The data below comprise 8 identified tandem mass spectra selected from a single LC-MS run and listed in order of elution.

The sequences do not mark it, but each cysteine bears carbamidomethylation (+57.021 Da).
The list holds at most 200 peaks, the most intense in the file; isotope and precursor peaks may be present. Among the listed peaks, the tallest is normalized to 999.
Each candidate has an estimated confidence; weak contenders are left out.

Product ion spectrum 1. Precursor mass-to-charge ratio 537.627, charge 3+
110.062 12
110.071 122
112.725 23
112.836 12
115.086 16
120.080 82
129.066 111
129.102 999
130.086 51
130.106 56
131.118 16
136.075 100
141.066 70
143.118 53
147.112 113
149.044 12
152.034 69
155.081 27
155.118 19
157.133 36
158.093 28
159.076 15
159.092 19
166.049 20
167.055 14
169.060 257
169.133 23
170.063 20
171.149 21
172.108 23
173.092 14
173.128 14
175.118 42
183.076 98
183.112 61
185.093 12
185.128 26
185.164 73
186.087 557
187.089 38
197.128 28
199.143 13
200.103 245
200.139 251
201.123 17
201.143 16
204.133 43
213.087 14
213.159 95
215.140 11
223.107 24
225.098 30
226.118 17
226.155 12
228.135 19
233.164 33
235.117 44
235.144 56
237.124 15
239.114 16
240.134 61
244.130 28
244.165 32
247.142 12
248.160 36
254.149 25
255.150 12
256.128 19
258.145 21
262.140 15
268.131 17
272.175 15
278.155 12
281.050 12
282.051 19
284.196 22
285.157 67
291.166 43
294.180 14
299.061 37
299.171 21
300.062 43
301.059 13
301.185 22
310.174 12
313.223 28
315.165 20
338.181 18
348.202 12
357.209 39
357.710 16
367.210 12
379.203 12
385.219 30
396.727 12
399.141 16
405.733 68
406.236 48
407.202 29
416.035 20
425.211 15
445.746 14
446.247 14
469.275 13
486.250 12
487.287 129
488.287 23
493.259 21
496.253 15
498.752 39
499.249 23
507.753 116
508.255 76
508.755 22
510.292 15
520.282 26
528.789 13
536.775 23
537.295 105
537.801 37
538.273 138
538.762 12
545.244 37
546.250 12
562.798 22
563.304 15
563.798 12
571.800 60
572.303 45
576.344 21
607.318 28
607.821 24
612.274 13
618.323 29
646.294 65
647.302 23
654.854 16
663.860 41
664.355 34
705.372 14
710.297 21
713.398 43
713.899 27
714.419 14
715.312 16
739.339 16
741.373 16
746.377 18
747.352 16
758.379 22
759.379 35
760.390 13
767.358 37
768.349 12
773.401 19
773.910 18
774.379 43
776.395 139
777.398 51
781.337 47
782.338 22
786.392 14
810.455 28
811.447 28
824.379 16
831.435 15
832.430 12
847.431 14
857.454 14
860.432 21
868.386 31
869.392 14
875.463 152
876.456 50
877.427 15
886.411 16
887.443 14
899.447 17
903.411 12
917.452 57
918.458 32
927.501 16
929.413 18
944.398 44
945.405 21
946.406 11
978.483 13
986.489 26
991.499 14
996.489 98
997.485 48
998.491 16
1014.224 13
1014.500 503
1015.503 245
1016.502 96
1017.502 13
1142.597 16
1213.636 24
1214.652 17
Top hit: GQVLAKPGTLTCHTK
Probability: 99%
Annotation: immonium H = 110.07, y_1-H2O = 129.10, y_1-NH3 = 130.09, y_1-H2O+i = 130.11, y_1 = 147.11, a_2 = 158.09, b_2-NH3 = 169.06, b_2-NH3+i = 170.06, b_2 = 186.09, b_2+i = 187.09, y_2 = 248.16, internal PGT = 256.13, b_3-NH3 = 268.13, internal VLA = 284.20, b_3 = 285.16, internal LAK = 313.22, y_3-H2O = 367.21, y_3 = 385.22, internal TCH = 399.14, b_5 = 469.28, y_9-H2O²⁺ = 498.75, y_9²⁺ = 507.75, y_9²⁺+i = 508.26, y_9²⁺+2i = 508.76, y_4 = 545.24, y_4+i = 546.25, y_10-H2O²⁺ = 562.80, y_10-H2O²⁺+i = 563.30, y_10²⁺ = 571.80, y_10²⁺+i = 572.30, y_11²⁺ = 607.32, y_11²⁺+i = 607.82, y_5 = 646.29, y_5+i = 647.30, y_12-H2O²⁺ = 654.85, y_12²⁺ = 663.86, y_12²⁺+i = 664.36, y_13²⁺ = 713.40, y_13²⁺+i = 713.90, y_6-H2O = 741.37, y_6 = 759.38, y_7 = 860.43, y_8-H2O = 899.45, y_8 = 917.45, y_8+i = 918.46, y_9-H2O = 996.49, y_9-H2O+i = 997.49, y_9-H2O+2i = 998.49, y_9 = 1014.50, y_9+i = 1015.50, y_9+2i = 1016.50, y_9+3i = 1017.50, y_10 = 1142.60, y_11 = 1213.64

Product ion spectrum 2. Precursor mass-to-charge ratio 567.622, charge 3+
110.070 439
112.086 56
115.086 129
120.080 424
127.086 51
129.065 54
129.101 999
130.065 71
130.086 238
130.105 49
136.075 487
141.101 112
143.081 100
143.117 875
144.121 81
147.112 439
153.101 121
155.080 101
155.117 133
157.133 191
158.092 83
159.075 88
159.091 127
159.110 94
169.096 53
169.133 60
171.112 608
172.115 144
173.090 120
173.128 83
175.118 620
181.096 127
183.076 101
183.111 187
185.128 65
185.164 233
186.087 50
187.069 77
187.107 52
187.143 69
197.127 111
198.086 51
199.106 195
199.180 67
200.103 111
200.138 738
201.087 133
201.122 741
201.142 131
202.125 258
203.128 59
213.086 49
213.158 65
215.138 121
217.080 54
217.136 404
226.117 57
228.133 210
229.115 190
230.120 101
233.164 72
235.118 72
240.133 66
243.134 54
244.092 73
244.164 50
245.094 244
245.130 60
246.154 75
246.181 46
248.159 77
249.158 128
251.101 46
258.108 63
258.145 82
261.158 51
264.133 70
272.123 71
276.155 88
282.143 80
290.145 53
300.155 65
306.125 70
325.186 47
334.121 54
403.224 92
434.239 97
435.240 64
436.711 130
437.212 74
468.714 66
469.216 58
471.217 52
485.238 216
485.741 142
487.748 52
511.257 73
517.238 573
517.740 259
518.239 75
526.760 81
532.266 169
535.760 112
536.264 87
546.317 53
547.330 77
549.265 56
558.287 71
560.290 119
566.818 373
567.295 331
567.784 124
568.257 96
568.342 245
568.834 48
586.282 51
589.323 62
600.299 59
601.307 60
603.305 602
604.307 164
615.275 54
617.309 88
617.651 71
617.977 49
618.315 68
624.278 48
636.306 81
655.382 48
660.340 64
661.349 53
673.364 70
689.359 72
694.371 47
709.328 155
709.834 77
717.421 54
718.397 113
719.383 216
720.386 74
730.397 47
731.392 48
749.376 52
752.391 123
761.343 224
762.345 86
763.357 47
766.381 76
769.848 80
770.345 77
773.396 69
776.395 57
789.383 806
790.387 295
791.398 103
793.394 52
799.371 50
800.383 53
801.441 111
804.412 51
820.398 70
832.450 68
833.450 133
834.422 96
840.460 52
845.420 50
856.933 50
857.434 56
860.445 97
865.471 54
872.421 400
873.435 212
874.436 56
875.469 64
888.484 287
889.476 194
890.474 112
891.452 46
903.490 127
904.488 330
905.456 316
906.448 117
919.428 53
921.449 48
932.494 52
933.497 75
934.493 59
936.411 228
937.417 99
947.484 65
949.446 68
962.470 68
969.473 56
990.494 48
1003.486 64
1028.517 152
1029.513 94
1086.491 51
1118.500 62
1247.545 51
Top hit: GILGIEDNKPDCIEK
Probability: 90%
Annotation: y_1-H2O = 129.10, y_2-NH3²⁺ = 130.07, y_1-NH3 = 130.09, y_1-H2O+i = 130.11, a_2 = 143.12, a_2+i = 144.12, y_1 = 147.11, b_2-H2O = 153.10, b_2 = 171.11, b_2+i = 172.12, y_2-H2O = 258.15, y_2 = 276.16, y_7-NH3²⁺ = 436.71, y_7-NH3²⁺+i = 437.21, y_4 = 549.27, y_10-H2O²⁺ = 615.28, y_10²⁺ = 624.28, y_12²⁺ = 709.33, y_12²⁺+i = 709.83, y_6 = 761.34, y_6+i = 762.35, y_8 = 1003.49, y_9 = 1118.50, y_10 = 1247.55
Further peaks fit a co-eluting peptide: TPM[Oxidation]WAEIDR [z=2] - y_1 = 175.12, b_2 = 199.11, y_2 = 290.15, y_3 = 403.22, y_4 = 532.27, y_5 = 603.31, y_6 = 789.38

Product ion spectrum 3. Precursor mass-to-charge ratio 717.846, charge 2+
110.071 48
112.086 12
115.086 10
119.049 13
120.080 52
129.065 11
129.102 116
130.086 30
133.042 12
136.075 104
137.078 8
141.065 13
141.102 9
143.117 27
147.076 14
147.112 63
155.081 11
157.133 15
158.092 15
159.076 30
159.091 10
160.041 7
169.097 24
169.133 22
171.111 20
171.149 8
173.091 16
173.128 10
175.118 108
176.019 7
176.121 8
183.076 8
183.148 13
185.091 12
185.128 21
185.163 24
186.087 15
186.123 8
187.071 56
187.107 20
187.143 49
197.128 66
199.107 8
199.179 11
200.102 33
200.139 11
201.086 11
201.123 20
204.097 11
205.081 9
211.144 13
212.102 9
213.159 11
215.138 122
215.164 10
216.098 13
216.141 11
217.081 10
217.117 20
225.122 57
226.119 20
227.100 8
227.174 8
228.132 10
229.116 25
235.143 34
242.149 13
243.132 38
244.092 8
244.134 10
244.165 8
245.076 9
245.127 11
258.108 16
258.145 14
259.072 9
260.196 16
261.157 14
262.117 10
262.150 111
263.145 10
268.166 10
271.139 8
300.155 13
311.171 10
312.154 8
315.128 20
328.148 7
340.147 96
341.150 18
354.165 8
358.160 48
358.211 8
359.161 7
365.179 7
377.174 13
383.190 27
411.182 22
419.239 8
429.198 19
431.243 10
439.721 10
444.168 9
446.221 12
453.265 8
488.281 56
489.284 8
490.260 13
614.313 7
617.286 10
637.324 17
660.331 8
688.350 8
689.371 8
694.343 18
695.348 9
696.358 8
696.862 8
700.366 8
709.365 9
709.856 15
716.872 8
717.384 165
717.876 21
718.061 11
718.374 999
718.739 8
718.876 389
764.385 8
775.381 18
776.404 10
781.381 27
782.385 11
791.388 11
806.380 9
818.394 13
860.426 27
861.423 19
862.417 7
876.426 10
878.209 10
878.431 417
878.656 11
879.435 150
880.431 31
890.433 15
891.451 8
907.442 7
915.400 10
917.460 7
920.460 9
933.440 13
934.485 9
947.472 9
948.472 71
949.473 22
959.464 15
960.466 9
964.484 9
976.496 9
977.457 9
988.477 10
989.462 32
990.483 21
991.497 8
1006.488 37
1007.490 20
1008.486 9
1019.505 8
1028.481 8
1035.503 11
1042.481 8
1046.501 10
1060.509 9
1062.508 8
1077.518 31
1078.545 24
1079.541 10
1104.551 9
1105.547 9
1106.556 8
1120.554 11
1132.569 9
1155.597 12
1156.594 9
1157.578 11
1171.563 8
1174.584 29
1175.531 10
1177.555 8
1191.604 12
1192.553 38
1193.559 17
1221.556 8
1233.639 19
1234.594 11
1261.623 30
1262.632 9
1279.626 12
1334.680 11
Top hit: ELDAQPSGFLDSR
Probability: 99%
Annotation: immonium R-NH3 = 112.09, immonium F = 120.08, y_1-NH3 = 158.09, internal DA-CO = 159.08, y_1 = 175.12, y_1+i = 176.12, internal PS = 185.09, internal DA = 187.07, internal AQ = 200.10, internal LD-CO = 201.12, a_2 = 215.14, a_2+i = 216.14, b_2-H2O = 225.12, internal QP = 226.12, internal LD = 229.12, b_2 = 243.13, b_2+i = 244.13, y_2-NH3 = 245.13, internal FL = 261.16, y_2 = 262.15, internal LDA = 300.16, internal DAQ = 315.13, b_3-H2O = 340.15, b_3-H2O+i = 341.15, b_3 = 358.16, b_3+i = 359.16, y_3 = 377.17, b_4-H2O = 411.18, b_4 = 429.20, y_8²⁺ = 439.72, y_4 = 490.26, internal PSGFLD = 617.29, y_5 = 637.32, y_6 = 694.34, y_6+i = 695.35, y_7 = 781.38, y_7+i = 782.39, y_8-H2O = 860.43, y_8-H2O+i = 861.42, y_8 = 878.43, y_8+i = 879.44, y_8+2i = 880.43, y_9-H2O = 988.48, y_9-NH3 = 989.46, y_9 = 1006.49, y_9+i = 1007.49, y_9+2i = 1008.49, y_10-NH3 = 1060.51, y_10 = 1077.52, y_11-NH3 = 1175.53, y_11 = 1192.55, y_11+i = 1193.56

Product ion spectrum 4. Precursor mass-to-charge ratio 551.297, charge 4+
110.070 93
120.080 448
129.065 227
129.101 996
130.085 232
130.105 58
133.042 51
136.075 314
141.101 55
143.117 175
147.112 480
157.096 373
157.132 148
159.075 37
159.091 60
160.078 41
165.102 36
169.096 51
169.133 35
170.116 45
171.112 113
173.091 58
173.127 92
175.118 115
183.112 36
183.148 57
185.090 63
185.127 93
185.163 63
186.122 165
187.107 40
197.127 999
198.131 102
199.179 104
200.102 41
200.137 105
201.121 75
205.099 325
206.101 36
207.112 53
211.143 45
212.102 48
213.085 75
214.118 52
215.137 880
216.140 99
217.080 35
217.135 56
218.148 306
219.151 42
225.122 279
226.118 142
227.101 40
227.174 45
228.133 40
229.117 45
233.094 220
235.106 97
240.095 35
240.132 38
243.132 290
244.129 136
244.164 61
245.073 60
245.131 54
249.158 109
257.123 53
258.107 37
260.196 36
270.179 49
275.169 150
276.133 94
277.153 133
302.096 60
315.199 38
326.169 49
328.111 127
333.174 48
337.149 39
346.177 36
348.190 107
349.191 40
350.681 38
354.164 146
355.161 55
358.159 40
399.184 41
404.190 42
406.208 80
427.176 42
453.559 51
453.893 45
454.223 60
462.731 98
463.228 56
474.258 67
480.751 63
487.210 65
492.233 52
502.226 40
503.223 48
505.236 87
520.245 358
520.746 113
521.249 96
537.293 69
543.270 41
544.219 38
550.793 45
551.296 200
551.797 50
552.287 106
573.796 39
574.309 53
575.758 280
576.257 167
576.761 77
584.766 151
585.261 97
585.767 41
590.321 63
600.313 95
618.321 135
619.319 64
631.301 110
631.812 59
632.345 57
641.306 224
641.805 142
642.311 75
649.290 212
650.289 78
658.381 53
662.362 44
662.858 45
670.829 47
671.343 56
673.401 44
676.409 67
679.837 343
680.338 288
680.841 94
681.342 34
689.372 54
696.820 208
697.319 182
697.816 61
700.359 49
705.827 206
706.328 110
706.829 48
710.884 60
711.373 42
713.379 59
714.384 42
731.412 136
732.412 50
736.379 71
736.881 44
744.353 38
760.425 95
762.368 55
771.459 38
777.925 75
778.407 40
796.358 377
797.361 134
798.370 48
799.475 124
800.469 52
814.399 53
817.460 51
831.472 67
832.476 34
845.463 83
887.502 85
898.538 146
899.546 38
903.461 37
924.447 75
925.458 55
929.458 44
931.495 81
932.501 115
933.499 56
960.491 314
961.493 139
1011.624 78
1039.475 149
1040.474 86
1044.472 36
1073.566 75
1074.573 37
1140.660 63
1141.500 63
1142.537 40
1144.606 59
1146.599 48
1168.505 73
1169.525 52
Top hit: FQQTLILPDDVDKDKIDAK
Probability: 99%
Annotation: immonium F = 120.08, y_1-H2O = 129.10, y_1-NH3 = 130.09, y_1-H2O+i = 130.11, y_1 = 147.11, y_2-H2O = 200.14, y_2-NH3 = 201.12, y_2 = 218.15, y_2+i = 219.15, b_2 = 276.13, y_3 = 333.17, b_3 = 404.19, y_12³⁺ = 453.56, y_12³⁺+i = 453.89, y_12³⁺+2i = 454.22, b_4 = 505.24, parent⁴⁺ = 551.30, y_10²⁺ = 573.80, a_5 = 590.32, b_5-H2O = 600.31, b_5 = 618.32, b_5+i = 619.32, y_12-H2O²⁺ = 670.83, y_12²⁺ = 679.84, y_12²⁺+i = 680.34, y_12²⁺+2i = 680.84, y_12²⁺+3i = 681.34, y_6 = 689.37, y_13²⁺ = 736.38, y_13²⁺+i = 736.88, y_8 = 932.50, y_8+i = 933.50, y_10 = 1146.60

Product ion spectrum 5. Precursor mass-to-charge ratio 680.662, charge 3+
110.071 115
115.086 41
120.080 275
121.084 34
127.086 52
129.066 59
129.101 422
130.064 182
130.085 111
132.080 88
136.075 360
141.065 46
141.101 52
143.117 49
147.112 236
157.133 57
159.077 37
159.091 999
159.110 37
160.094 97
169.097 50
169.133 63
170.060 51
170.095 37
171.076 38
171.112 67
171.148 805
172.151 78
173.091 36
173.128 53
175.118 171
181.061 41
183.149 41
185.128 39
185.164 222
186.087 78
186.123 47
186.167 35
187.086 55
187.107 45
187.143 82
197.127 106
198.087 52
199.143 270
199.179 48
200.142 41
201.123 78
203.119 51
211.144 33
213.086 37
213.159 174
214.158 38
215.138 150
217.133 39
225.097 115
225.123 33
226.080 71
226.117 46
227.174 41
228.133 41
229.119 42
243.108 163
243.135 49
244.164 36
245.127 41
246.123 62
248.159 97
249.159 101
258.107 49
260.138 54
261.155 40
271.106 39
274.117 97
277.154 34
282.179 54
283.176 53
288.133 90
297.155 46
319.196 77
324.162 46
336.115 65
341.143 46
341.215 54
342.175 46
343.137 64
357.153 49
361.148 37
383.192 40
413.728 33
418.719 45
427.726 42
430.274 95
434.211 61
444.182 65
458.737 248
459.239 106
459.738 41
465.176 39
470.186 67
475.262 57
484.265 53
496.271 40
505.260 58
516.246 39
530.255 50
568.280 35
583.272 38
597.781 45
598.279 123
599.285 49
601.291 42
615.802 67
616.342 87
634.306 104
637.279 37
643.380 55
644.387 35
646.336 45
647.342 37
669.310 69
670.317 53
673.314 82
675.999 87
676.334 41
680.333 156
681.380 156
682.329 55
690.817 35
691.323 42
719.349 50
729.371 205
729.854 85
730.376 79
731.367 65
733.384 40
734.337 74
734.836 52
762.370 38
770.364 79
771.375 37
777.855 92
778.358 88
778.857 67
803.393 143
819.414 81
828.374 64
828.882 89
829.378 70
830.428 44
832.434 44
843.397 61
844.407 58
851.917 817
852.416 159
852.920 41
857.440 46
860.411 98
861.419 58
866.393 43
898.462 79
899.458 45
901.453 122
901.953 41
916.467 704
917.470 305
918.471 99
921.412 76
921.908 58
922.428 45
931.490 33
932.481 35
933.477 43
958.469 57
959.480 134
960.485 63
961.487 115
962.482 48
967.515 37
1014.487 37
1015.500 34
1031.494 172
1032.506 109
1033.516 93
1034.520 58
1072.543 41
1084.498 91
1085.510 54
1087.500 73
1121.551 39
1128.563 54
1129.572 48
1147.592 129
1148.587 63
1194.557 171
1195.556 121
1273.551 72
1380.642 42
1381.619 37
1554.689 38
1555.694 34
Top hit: VVWTSSWYDPGKEADATK
Probability: 99%
Annotation: y_1-H2O = 129.10, y_1-NH3 = 130.09, immonium Y = 136.08, y_1 = 147.11, immonium W = 159.09, immonium W+i = 160.09, a_2 = 171.15, a_2+i = 172.15, b_2 = 199.14, y_2 = 248.16, internal ADA = 258.11, internal PGK = 283.18, y_3 = 319.20, internal SSW-H2O = 343.14, internal SSW = 361.15, y_9²⁺ = 458.74, y_9²⁺+i = 459.24, y_9²⁺+2i = 459.74, internal WYD = 465.18, y_5 = 505.26, y_10²⁺ = 516.25, y_11²⁺ = 597.78, internal PGKEAD = 598.28, internal PGKEAD+i = 599.29, y_6 = 634.31, y_12²⁺ = 690.82, y_12²⁺+i = 691.32, y_13²⁺ = 734.34, y_13²⁺+i = 734.84, y_14²⁺ = 777.86, y_14²⁺+i = 778.36, y_14²⁺+2i = 778.86, y_8 = 819.41, y_15²⁺ = 828.37, y_15²⁺+i = 828.88, y_15²⁺+2i = 829.38, y_9-H2O = 898.46, y_9-H2O+i = 899.46, y_9 = 916.47, y_9+i = 917.47, y_9+2i = 918.47, y_16²⁺ = 921.41, y_16²⁺+i = 921.91, y_10 = 1031.49, y_10+i = 1032.51, y_10+2i = 1033.52, y_10+3i = 1034.52, y_11 = 1194.56, y_11+i = 1195.56, y_12 = 1380.64, y_14 = 1554.69, y_14+i = 1555.69

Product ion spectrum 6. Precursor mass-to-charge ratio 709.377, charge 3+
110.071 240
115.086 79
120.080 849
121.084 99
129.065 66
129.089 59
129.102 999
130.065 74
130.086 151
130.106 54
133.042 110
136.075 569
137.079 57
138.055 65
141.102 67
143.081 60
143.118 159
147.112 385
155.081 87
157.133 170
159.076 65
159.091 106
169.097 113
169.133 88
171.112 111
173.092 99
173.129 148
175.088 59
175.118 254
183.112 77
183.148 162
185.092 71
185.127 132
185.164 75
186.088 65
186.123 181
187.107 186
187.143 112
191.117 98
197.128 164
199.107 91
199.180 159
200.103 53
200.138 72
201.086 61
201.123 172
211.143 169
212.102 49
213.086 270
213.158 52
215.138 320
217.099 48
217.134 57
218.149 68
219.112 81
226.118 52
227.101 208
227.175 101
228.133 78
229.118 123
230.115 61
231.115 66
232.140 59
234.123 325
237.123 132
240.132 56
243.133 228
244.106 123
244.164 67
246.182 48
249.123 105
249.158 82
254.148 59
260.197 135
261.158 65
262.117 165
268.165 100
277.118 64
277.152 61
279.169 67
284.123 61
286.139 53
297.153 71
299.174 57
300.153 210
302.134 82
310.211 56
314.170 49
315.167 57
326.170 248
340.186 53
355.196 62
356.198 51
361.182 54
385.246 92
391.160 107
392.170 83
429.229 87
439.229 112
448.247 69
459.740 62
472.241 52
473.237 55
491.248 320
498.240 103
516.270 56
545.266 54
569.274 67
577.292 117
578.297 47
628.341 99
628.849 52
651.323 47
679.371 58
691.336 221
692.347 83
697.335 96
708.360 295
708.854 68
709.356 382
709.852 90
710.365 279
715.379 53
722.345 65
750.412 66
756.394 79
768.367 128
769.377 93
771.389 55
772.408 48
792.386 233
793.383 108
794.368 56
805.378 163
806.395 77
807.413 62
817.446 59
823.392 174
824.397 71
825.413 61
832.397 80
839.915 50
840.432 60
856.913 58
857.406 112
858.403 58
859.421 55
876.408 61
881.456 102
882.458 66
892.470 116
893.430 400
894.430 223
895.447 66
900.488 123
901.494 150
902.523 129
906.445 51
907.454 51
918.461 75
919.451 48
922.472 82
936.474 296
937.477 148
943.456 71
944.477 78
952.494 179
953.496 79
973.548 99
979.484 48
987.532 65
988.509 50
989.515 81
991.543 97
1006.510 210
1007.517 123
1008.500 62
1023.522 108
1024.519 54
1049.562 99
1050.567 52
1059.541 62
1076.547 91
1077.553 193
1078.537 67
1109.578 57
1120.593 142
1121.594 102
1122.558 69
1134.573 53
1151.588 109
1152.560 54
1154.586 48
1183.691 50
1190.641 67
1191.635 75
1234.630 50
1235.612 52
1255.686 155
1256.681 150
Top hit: KYFPDATILALTTNETTAR
Probability: 99%
Annotation: immonium F = 120.08, immonium F+i = 121.08, immonium Y = 136.08, immonium Y+i = 137.08, y_1 = 175.12, internal PDA = 284.12, b_3 = 439.23, y_4 = 448.25, b_8-H2O²⁺ = 459.74, b_9-H2O²⁺ = 516.27, y_5 = 577.29, y_5+i = 578.30, b_5 = 651.32, y_6 = 691.34, b_6 = 722.35, y_7 = 792.39, y_7+i = 793.38, b_7-H2O = 805.38, b_7 = 823.39, b_7+i = 824.40, y_8-NH3 = 876.41, b_16-H2O²⁺ = 881.46, y_8 = 893.43, y_8+i = 894.43, b_8-H2O = 918.46, b_8-NH3 = 919.45, b_8 = 936.47, b_8+i = 937.48, y_9-H2O = 988.51, y_9 = 1006.51, y_9+i = 1007.52, b_9 = 1049.56, b_9+i = 1050.57, y_10-H2O = 1059.54, y_10 = 1077.55, b_10 = 1120.59, b_10+i = 1121.59, y_11 = 1190.64, y_11+i = 1191.64

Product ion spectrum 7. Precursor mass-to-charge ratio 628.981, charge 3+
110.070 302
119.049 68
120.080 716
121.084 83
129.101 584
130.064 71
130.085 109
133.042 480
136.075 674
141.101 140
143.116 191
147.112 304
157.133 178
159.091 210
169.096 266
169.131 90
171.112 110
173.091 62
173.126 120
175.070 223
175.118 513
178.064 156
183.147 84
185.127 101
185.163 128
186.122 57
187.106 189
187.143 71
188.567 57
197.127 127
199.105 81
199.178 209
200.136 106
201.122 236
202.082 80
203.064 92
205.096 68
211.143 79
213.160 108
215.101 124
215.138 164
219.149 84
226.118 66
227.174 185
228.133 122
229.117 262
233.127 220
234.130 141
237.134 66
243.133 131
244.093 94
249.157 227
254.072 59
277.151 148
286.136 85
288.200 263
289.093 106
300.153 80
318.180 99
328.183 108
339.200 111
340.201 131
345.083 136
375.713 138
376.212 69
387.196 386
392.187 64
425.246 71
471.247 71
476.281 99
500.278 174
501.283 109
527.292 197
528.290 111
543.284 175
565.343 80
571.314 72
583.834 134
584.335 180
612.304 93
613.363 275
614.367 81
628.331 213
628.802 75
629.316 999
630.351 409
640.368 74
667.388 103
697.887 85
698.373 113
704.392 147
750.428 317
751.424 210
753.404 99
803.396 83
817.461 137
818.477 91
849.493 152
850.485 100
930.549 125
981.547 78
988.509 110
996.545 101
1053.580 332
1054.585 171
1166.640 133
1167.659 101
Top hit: DSCQDLLGFVHLIPDR
Probability: 99%
Annotation: immonium H = 110.07, immonium F = 120.08, immonium F+i = 121.08, immonium C(cam) = 133.04, a_2 = 175.07, y_1 = 175.12, b_2 = 203.06, internal LGF = 318.18, b_3-H2O = 345.08, y_6²⁺ = 375.71, y_6²⁺+i = 376.21, y_3 = 387.20, y_7²⁺ = 425.25, y_4 = 500.28, y_4+i = 501.28, y_9²⁺ = 527.29, y_10²⁺ = 583.83, y_10²⁺+i = 584.34, y_5 = 613.36, y_5+i = 614.37, y_11²⁺ = 640.37, y_12²⁺ = 697.89, y_6 = 750.43, y_13-NH3²⁺ = 753.40, y_7 = 849.49, y_8 = 996.55, y_9 = 1053.58, y_9+i = 1054.59
Further peaks fit a co-eluting peptide: DVIILLDSITR [z=2] - b_2 = 215.10, b_3 = 328.18, y_4 = 476.28, y_6 = 704.39, y_8 = 930.55

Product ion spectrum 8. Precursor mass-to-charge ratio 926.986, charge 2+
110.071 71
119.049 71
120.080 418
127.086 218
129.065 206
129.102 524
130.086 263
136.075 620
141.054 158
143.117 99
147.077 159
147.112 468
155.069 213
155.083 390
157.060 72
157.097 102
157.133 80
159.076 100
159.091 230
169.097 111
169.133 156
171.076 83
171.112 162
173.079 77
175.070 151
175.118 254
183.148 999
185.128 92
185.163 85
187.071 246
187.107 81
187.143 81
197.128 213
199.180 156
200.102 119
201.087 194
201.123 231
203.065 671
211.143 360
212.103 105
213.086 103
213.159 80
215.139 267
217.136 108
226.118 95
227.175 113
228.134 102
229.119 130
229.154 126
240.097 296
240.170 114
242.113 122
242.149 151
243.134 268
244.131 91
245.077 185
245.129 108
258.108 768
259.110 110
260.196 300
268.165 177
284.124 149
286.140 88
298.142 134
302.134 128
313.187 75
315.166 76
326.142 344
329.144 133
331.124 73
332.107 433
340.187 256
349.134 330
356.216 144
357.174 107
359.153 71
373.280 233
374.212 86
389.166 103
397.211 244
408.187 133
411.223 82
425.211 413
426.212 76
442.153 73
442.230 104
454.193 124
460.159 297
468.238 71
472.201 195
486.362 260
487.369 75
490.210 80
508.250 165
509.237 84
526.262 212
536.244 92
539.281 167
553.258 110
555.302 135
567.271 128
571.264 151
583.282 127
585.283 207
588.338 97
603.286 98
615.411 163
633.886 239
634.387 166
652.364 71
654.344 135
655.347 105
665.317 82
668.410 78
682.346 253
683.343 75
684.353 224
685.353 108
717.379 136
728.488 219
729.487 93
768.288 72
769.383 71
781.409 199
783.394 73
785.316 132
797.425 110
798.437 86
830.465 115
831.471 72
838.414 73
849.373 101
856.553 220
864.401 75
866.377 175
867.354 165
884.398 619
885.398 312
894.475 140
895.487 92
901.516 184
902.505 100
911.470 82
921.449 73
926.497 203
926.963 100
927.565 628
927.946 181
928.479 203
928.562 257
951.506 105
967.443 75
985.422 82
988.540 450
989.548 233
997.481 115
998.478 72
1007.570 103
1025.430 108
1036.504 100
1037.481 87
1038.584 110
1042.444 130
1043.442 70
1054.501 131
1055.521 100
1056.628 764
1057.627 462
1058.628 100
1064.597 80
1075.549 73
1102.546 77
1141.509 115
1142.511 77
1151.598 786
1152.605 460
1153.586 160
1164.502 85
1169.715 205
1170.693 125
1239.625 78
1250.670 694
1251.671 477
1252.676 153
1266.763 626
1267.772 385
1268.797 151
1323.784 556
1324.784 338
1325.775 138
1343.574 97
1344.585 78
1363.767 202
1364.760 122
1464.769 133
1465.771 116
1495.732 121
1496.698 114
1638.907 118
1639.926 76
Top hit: STAETIVYSALETLAQR
Probability: 99%
Annotation: immonium Y = 136.08, b_2-H2O = 171.08, y_1 = 175.12, b_3-H2O = 242.11, y_3 = 374.21, b_4 = 389.17, b_5-H2O = 472.20, b_5 = 490.21, b_6-H2O = 585.28, y_5 = 588.34, b_6 = 603.29, b_7-H2O = 684.35, b_7-H2O+i = 685.35, y_6 = 717.38, y_14²⁺ = 797.43, y_7 = 830.47, y_7+i = 831.47, y_8 = 901.52, y_9 = 988.54, y_9+i = 989.55, y_10 = 1151.60, y_10+i = 1152.61, y_11 = 1250.67, y_11+i = 1251.67, y_11+2i = 1252.68, y_12 = 1363.77, y_12+i = 1364.76

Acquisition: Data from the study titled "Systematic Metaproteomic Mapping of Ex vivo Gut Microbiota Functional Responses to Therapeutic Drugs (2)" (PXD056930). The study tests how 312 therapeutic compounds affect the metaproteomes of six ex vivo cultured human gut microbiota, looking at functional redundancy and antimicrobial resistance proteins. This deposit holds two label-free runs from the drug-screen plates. The sample: organism: human gut metagenome; material: feces (ex vivo cultured gut microbiota). The protease here was trypsin. Instrument used: Orbitrap Exploris 480. Fragmentation used: HCD.